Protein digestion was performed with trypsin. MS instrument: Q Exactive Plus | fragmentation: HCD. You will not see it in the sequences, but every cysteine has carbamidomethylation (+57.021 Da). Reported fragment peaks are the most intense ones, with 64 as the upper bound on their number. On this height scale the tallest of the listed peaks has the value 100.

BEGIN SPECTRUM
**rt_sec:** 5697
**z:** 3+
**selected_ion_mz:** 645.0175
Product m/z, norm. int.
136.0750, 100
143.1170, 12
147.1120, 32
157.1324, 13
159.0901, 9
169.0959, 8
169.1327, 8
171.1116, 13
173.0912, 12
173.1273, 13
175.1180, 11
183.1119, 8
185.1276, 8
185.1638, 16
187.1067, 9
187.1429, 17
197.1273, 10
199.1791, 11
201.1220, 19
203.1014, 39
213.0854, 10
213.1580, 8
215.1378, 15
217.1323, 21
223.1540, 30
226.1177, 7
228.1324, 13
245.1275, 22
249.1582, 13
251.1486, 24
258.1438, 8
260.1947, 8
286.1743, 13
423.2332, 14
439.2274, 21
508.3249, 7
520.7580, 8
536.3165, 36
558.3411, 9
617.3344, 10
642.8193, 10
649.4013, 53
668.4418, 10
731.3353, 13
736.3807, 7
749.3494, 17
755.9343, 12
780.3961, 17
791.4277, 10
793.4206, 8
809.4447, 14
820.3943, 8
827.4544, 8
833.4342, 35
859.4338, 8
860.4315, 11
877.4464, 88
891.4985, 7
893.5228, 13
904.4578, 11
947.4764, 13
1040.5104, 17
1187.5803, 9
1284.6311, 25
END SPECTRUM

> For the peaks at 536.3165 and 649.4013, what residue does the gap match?
A residue mass of 113.0841, that of leucine or isoleucine (L/I), matches the observed gap of 113.0848.

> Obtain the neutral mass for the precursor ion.
A neutral mass of 1932.031 Da follows from (m/z − 1.00728) × 3.

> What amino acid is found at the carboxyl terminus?
That is lysine (K).

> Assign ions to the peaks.
147.1120 is y_1, 617.3344 is y_5, 780.3961 is y_6, 877.4464 is y_7, 439.2274 is y_7^2, 1040.5104 is y_8, 520.7580 is y_8^2, 1187.5803 is y_9, 1284.6311 is y_10, 642.8193 is y_10^2, 791.4277 is y_13^2, 251.1486 is b_2, 423.2332 is b_4, 536.3165 is b_5, 649.4013 is b_6, 893.5228 is b_8, 859.4338 is y_7-H2O, 833.4342 is y_14-NH3^2, 223.1540 is a_2, 508.3249 is a_5, 157.1324 is int. AI-CO, 173.0912 is int. TA, 185.1276 is int. AI, 187.1429 is int. IT-CO, 197.1273 is int. IT-H2O, 215.1378 is int. IT, 217.1323 is int. PF-CO, 245.1275 is int. PF, 286.1743 is int. ITA, 136.0750 is immonium Y

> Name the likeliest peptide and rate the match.
HITAILPFYPYARQDK
P(correct): 0.99

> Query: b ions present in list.
b2, b4, b5, b6 and b8.

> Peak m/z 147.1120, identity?
The ion observed at m/z 147.1120 is y_1. It represents the last residue (K), charge 1+.

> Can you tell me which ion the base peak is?
For m/z 136.0750, the assignment is immonium Y: the immonium ion of tyrosine.

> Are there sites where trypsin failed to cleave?
Cleavage was missed after R13, for a total of 1.